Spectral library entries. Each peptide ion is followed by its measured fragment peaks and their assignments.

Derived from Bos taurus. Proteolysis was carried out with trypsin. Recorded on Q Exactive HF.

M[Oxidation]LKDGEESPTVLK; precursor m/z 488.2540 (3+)
```text
102.055	50 (immonium E)
110.071	29
120.081	15
129.102	49 (y_1-H2O)
130.086	19 (y_1-NH3)
147.113	44 (y_1)
156.102	22
174.112	21
175.119	42
184.071	15
197.129	15 (b_2-CH4SO)
199.181	87
201.123	14
202.081	23
212.976	21
227.176	15
230.077	55
233.131	15 (a_2)
260.196	29 (y_2)
261.155	22
279.188	40 (y_5²⁺)
298.175	17 (internal PTV)
331.663	12
343.160	32
359.263	12 (y_3)
403.231	20
460.315	19 (y_4)
467.255	13
470.298	27
471.217	12
532.269	25
557.362	64 (y_5)
576.298	100
633.322	92
644.395	26 (y_6)
689.379	12
690.308	18 (b_6)
732.370	19
746.402	53
802.471	19
```
Probability: 99%

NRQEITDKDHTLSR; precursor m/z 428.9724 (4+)
```text
129.066	9
129.102	49
130.087	9
147.113	18
173.129	9
175.119	20 (y_1)
187.144	11
208.954	23
212.958	16
217.082	15 (internal TD)
226.119	8
250.632	11
253.092	8 (internal DH)
254.122	10 (b_2-NH3)
262.151	15 (y_2)
271.150	13 (b_2)
272.172	11
298.138	10
305.182	9
307.174	13 (y_5²⁺)
316.150	15
358.183	10 (y_9³⁺)
359.029	43
375.233	22 (y_3)
399.210	19 (b_3)
415.715	10
420.207	13 (b_7-H2O²⁺)
424.717	13 (p-NH3⁴⁺)
476.282	15 (y_4)
477.243	22 (y_8-H2O²⁺)
486.248	24 (y_8²⁺)
500.259	14 (a_4)
511.226	10 (b_4-NH3)
527.767	26 (y_9-H2O²⁺)
528.253	100 (b_4)
536.771	52 (y_9²⁺)
613.338	21 (y_5)
641.338	16 (b_5)
728.364	20 (y_6)
758.304	9
```
Probability: 99%

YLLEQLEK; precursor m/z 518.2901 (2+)
```text
72.081	12
74.061	2
84.045	4 (immonium E-H2O)
84.081	3 (immonium K-NH3)
86.097	49 (immonium L/I)
101.071	8 (immonium Q)
102.056	2 (immonium E)
120.081	16
129.102	5 (y_1-H2O)
130.086	2 (y_1-NH3)
136.076	100 (immonium Y)
147.113	9 (y_1)
173.128	2
175.119	4
185.165	4
197.129	2
199.181	4
212.954	2
212.979	3
215.139	2 (internal LE-CO)
217.082	2
242.150	2 (internal QL)
243.133	5 (internal LE)
249.160	80 (a_2)
258.111	2
258.145	4 (y_2-H2O)
276.156	3 (y_2)
277.155	22 (b_2)
353.181	4 (internal LEQ-H2O)
371.192	11 (internal LEQ)
389.239	6 (y_3)
402.243	2
484.274	4 (internal LLEQ)
499.297	18
500.287	4
598.369	3
628.329	3 (y_5-H2O)
646.340	14 (y_5)
759.424	46 (y_6)
872.510	9 (y_7)
```
Probability: 99%